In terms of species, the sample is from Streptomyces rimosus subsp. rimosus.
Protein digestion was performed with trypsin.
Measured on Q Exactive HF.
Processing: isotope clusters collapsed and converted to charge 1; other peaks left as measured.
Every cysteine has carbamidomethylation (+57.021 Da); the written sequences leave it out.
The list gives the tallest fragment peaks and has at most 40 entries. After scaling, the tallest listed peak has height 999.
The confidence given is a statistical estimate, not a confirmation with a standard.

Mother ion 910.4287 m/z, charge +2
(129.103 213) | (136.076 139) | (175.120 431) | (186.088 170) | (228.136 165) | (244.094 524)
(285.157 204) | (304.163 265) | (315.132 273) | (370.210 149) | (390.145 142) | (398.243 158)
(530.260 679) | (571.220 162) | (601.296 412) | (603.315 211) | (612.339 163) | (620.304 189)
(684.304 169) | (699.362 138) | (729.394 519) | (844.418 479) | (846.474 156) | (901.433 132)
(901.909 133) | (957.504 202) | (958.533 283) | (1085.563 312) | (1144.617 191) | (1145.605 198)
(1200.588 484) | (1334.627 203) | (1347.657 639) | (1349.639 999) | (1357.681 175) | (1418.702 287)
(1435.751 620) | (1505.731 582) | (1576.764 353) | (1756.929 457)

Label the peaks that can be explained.
| m/z | ion |
|---|---|
| 175.12 | y1 |
| 304.16 | y2 |
| 530.26 | y4 |
| 601.30 | y5 |
| 729.39 | y6 |
| 844.42 | y7 |
| 957.50 | y8 |
| 1085.56 | y9 |
| 1200.59 | y10 |
| 1347.66 | y11 |
| 1418.70 | y12 |
| 1505.73 | y13 |
| 1576.76 | y14 |
| 244.09 | b2 |
| 315.13 | b3 |
| 901.43 | parent-H2O^2+ |
| 901.91 | parent-NH3^2+ |

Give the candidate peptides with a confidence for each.
NEASAFDQIDKAPEER, 0.99

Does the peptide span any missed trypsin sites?
Missed cleavage count: 1; located after K11.